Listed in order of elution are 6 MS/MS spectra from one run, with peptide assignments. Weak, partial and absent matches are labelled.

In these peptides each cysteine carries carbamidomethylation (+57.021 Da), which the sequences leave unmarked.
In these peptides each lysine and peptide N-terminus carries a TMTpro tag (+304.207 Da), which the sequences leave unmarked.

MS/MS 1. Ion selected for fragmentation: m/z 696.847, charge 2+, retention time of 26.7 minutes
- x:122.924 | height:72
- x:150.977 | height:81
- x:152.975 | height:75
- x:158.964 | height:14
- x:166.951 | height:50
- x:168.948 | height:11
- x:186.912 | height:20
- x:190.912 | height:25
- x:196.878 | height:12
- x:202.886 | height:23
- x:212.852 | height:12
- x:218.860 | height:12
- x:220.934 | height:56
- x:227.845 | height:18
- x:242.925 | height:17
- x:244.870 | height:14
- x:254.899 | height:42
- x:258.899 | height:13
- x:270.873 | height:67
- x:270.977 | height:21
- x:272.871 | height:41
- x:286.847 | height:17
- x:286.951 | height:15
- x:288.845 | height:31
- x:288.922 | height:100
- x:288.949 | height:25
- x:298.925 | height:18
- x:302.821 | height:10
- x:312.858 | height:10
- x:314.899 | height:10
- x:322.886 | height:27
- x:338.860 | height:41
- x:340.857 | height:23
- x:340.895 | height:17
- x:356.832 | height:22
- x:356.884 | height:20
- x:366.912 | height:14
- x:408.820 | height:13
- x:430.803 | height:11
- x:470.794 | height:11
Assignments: -
Proposed peptide: no reliable match

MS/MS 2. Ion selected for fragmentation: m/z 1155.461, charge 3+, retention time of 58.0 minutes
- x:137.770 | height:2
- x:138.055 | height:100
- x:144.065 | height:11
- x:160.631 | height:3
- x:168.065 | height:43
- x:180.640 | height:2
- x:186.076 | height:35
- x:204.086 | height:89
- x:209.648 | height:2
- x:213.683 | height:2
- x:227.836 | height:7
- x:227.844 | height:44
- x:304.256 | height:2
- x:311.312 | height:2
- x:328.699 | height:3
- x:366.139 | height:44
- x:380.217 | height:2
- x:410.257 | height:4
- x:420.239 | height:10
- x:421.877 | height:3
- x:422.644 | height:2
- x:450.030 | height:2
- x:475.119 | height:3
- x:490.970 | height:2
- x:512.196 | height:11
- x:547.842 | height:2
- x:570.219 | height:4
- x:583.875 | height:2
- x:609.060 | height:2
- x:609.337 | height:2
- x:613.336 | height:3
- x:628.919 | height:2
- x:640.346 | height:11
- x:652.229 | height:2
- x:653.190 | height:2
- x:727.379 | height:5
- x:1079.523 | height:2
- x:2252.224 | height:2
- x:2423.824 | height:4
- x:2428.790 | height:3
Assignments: -
Proposed peptide: no peptide assigned

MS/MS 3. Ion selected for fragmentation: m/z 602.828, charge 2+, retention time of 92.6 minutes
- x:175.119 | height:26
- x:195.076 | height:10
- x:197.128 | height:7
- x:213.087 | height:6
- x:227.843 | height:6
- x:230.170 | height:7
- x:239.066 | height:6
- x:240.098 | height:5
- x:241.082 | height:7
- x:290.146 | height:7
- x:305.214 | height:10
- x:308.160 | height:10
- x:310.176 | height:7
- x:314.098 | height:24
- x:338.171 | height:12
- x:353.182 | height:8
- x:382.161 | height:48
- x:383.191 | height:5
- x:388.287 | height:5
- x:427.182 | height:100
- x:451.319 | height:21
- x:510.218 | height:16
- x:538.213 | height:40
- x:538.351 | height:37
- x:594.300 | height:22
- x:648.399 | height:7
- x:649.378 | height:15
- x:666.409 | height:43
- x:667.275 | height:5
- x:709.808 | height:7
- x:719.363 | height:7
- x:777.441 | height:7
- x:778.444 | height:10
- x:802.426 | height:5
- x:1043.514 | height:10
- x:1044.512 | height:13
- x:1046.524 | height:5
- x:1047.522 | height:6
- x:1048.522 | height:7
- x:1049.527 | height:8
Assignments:
mz,ion
175.12,y1
305.21,whole tag
802.43,b5
Proposed peptide: EPAAEDLR (0.30)

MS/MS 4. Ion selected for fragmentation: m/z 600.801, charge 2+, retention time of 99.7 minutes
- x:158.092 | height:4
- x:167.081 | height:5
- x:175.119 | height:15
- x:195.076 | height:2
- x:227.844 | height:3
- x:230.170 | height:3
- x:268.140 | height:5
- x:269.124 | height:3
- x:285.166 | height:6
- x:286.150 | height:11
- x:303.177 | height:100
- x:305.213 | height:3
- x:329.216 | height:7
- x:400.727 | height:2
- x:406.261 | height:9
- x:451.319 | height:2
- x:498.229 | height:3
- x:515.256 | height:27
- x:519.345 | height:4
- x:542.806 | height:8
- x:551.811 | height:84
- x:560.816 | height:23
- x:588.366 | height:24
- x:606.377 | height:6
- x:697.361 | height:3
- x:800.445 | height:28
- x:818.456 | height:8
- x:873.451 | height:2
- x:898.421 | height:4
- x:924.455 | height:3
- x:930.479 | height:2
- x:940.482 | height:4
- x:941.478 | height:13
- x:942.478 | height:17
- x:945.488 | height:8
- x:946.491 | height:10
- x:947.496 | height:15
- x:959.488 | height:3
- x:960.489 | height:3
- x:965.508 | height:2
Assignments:
mz,ion
158.09,y1-NH3
175.12,y1
285.17,y2-H2O
286.15,y2-NH3
303.18,y2
305.21,whole tag
406.26,b1
498.23,y4-NH3
515.26,y4
519.35,b2
551.81,precursor-H3PO4++
588.37,b3-H3PO4
697.36,y6-H3PO4
800.45,b5-H3PO4
898.42,b5
Proposed peptide: TLS[Phospho]PDQR (0.85)
Modifications: phosphorylation on S3
Calculated monoisotopic mass: 1199.5872 Da
Matched intensity: 66%

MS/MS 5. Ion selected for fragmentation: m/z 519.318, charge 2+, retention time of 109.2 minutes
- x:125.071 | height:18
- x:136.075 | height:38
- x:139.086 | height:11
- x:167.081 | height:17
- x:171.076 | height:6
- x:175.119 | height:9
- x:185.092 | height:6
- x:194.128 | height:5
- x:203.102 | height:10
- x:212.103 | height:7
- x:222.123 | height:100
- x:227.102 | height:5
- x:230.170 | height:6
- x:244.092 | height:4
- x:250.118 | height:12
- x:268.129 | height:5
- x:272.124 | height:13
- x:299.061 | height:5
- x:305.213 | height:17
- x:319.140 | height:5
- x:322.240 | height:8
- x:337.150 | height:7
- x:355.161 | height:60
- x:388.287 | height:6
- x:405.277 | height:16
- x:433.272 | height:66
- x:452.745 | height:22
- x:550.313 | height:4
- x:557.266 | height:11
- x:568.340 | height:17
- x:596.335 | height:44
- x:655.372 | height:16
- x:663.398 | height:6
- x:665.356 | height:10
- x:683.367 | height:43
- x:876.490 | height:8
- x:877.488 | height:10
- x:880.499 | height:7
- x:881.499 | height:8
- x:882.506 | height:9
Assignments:
mz,ion
175.12,y1
305.21,whole tag
550.31,b3
663.40,b4
Proposed peptide: ASSLLSR (0.45)

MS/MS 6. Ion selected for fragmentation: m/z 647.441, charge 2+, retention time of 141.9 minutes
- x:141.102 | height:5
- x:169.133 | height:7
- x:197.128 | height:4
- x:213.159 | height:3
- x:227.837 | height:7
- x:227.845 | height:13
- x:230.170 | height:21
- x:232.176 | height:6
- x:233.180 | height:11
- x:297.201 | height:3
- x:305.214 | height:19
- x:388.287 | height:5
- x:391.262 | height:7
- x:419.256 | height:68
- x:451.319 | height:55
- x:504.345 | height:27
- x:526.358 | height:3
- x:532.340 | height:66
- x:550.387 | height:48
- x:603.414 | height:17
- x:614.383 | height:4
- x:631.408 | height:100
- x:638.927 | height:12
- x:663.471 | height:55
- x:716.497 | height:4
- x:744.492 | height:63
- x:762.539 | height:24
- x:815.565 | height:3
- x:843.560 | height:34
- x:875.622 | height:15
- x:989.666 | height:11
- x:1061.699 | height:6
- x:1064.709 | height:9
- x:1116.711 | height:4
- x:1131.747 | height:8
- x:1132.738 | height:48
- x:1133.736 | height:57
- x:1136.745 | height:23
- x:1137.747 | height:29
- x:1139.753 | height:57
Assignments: -
Proposed peptide: unassigned

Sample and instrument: Taxonomy: Homo sapiens. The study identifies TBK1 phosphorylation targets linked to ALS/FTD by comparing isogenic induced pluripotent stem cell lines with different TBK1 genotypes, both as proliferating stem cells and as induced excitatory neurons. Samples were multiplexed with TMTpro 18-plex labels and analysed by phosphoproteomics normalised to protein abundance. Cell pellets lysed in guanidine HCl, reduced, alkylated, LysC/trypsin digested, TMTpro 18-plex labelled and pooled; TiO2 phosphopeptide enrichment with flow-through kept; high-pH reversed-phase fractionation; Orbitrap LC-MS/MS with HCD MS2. Conditions of this sample: method: TMTpro 18-plex, Orbitrap HCD MS2. Proteolysis: trypsin. Precursors were fragmented using HCD.